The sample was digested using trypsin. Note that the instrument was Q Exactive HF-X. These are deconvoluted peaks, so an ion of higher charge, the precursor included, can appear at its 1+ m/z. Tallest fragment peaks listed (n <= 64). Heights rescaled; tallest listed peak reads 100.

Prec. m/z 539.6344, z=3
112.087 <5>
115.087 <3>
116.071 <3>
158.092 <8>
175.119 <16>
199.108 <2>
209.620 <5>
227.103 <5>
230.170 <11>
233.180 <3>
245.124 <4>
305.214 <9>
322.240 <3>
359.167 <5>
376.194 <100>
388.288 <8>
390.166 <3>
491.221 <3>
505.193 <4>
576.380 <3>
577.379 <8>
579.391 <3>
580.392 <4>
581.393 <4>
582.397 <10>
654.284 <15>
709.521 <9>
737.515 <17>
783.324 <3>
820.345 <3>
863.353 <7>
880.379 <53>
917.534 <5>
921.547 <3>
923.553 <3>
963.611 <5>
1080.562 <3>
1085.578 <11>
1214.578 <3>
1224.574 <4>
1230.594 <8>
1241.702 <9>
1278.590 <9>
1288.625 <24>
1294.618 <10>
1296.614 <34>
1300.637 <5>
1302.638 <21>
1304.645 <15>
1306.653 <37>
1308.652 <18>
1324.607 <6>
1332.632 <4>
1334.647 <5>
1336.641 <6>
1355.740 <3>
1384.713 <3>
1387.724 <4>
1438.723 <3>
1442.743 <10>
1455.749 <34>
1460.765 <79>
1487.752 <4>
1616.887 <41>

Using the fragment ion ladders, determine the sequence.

In neutral form, the 3+ precursor at m/z 539.6344 has a mass of 1615.881 Da.

y ladder as read from the C-terminus, with water plus a proton (19.018) as the base:
y1 175.119: +156.101 = R
y? 376.194: +201.075 = a gap (could be N + S, in either order)
y? 491.221: +115.027 = D
y? 654.284: +163.063 = Y
y? 783.324: +129.040 = E
y? 880.379: +97.055 = P
From the final y ion to the whole peptide (MH+): 736.51 = K(+304.21) with the terminal +304.21

b ladder (N-terminus first), start = proton (1.007):
b1 737.515: +736.508 = K(+304.21) with the terminal +304.21
b3 963.611: +226.096 = a gap (could be E + P, in either order)
b5 1241.702: +278.091 = a gap (could be D + Y, or F + M, or M + M(+15.99), in either order)
b? 1355.740: +114.038 = tentatively N, or G + G
Last b ion to whole peptide (MH+, less water): 243.14 = a gap (could be R + S, in either order)

b 1355.740 plus y 175.119 differs from the neutral mass plus two protons by 87.04 = S

The steps fix [TMTpro]-K[TMTpro]PEYD(114.038 Da)SR, where a mass stands for residues that they leave open.

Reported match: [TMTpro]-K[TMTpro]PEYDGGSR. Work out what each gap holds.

114.038 Da is GG, whose residues add up to 114.043.
Total: 1615.882 Da calculated, 1615.881 Da from the precursor.

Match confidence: 99%
Ion assignments: imm R-NH3 (112.09), y1-NH3 (158.09), y1 (175.12), y2-NH3 (245.12), whole tag (305.21), y4-NH3 (359.17), y4 (376.19), int. PEY (390.17), y5 (491.22), int. PEYD (505.19), y6 (654.28), a1 (709.52), b1 (737.52), y7 (783.32), y8-NH3 (863.35), y8 (880.38), b3 (963.61), b5 (1241.70), b7 (1355.74), prec (1616.89)